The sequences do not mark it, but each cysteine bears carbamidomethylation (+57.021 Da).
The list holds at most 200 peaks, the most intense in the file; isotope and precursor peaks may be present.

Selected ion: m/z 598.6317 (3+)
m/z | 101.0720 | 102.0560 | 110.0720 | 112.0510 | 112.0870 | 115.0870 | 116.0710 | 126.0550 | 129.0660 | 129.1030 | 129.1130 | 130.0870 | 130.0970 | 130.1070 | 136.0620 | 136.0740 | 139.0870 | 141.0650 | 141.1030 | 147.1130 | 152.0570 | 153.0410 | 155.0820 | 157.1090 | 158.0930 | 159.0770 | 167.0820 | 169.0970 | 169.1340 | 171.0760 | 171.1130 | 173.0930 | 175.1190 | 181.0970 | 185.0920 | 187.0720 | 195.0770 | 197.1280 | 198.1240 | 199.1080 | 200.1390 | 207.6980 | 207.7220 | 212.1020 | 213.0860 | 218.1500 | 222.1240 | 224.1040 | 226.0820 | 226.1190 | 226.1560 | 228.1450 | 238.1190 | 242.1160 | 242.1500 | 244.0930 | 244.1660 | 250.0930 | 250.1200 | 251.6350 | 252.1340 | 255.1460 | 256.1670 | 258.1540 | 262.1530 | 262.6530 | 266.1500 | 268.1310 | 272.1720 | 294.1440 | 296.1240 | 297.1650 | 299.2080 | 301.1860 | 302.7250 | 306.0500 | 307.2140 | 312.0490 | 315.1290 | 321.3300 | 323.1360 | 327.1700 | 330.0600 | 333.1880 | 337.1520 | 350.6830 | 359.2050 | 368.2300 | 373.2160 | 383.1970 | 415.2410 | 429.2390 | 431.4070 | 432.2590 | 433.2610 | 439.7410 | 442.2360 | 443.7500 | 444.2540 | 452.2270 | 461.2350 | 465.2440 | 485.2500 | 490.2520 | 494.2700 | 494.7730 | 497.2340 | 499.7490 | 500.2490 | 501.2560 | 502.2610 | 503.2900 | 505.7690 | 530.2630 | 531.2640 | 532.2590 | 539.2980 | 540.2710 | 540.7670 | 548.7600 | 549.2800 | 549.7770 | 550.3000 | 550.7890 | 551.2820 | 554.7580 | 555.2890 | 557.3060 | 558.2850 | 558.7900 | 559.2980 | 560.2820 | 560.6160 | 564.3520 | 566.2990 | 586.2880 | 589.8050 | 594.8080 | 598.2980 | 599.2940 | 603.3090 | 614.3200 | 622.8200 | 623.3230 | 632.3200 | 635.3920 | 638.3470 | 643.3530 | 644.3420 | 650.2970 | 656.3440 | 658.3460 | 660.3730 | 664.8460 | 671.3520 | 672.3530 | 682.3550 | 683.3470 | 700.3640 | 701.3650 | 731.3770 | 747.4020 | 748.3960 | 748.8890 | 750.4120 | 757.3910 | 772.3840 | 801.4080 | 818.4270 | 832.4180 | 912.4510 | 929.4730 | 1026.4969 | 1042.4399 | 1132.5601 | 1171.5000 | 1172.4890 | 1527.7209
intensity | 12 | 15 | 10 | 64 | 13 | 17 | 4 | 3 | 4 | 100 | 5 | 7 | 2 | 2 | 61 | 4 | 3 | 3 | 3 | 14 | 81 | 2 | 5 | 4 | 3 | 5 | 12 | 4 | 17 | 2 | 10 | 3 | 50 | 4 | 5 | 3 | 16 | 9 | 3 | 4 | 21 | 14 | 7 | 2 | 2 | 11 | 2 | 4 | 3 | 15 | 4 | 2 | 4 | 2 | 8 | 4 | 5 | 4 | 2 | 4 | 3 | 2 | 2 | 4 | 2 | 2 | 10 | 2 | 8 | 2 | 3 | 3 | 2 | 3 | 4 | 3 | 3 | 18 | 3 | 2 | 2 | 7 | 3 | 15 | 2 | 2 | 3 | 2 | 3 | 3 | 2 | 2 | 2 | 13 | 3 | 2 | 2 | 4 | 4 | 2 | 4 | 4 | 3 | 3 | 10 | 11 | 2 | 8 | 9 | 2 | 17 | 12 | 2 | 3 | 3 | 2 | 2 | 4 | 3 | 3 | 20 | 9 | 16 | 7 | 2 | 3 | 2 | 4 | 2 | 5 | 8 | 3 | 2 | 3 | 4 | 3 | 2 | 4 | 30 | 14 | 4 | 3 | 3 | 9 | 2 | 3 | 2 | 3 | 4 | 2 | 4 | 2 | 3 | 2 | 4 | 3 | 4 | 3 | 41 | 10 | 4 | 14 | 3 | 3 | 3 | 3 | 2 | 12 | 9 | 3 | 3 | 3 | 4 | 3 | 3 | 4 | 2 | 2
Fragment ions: 147.1130: y(1) +K, 218.1500: y(2) +A, 461.2350: y(4) +NE, 660.3730: y(6) +AK, 747.4020: y(7) +S, 531.2640: y(10)^2 +DQA, 1132.5601: y(11) +A, 664.8460: y(13)^2 +PV, 200.1390: b(2) +AK, 299.2080: b(3) +V, 129.1030: y(1)-18, 130.0870: y(1)-17, 801.4080: y(8)-17, 929.4730: y(9)-17, 748.8890: y(15)-98^2, 141.1030: b(3)-18^2, 368.2300: b(4)-98, 564.3520: b(6)-98, 635.3920: b(7)-98, 750.4120: b(8)-98, 439.7410: b(9)-98^2, 101.0720: imm Q, 102.0560: imm E
Call: AKVS[Phospho]PVADQASAKNEAK
P(correct): 0.90
Monoisotopic mass: 1792.8720 Da | Bond coverage: 10 of 16 | From protein: Bromodomain protein-3 (bdp-3, V5IPQ4) | Protein positions: 381-397 | Species: Neurospora crassa | Order not fixed by the main ion series: A1-K2, P5-V6, D8-A10, A12-K13, N14-E15

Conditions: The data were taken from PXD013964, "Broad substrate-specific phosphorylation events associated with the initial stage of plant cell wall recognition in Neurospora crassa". This sample is of Neurospora crassa origin. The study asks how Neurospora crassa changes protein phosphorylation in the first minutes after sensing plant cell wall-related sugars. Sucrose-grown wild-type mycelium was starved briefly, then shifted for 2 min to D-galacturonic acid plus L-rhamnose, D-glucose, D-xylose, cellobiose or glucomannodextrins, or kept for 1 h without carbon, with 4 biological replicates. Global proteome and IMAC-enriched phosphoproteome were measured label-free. Sample conditions: strain: FGSC 2489; genotype: wild type; medium: Vogel's salts, pre-grown on 2% sucrose; treatment: D-glucose; dose: 2 mM; time: 2 minute; extract: IMAC phosphopeptide enrichment. The enzyme used for digestion was trypsin. Measured on Q Exactive.